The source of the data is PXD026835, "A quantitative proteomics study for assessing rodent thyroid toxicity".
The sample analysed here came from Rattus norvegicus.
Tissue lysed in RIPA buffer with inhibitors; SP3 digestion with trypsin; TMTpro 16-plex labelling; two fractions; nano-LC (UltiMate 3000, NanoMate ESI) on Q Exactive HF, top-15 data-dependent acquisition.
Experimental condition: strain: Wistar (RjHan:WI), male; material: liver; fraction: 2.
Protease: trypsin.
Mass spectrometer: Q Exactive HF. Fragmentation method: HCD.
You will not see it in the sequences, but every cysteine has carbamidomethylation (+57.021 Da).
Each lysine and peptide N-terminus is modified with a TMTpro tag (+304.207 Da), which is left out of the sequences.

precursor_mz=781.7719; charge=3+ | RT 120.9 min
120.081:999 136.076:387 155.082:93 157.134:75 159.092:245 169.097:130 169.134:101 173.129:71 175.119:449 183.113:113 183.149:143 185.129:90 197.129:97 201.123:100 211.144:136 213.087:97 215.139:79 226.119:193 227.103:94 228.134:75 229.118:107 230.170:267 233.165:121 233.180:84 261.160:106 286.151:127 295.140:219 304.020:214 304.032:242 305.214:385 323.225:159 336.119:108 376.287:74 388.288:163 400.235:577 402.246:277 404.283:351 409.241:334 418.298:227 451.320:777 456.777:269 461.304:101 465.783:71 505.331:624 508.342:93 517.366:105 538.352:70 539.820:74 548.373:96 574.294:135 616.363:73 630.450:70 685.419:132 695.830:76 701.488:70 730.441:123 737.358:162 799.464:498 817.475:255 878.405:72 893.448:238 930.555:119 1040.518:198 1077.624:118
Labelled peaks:
175.119 y1+
402.246 y3+
574.294 y5+
737.358 y6+
893.448 y8+
1040.518 y9+
404.283 b1+
505.331 b2+
730.441 b4+
817.475 b5+
930.555 b6+
1077.624 b7+
286.151 y2-NH3+
799.464 b5-H2O+
376.287 a1+
173.129 SL-CO internal
183.113 SL-H2O internal
201.123 SL internal
226.119 PQ internal
228.134 VQ internal
233.165 LF-CO internal
261.160 LF internal
336.119 YGD internal
120.081 imm. F
136.076 imm. Y
305.214 intact tag
Peptide candidates: {"VTPQSLFILFGVYGDVQR": "99%"}
Modified residues: only the fixed ones
Molecular formula: C104[13C]7H172N24[15N]2O29
Intensity explained: 51%
Bonds covered: 12 of 17
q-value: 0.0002
Precursor neutral mass: 2342.294 Da
Order not shown by the fragments: P3-Q4, G11-V12, G14-D15, V16-Q17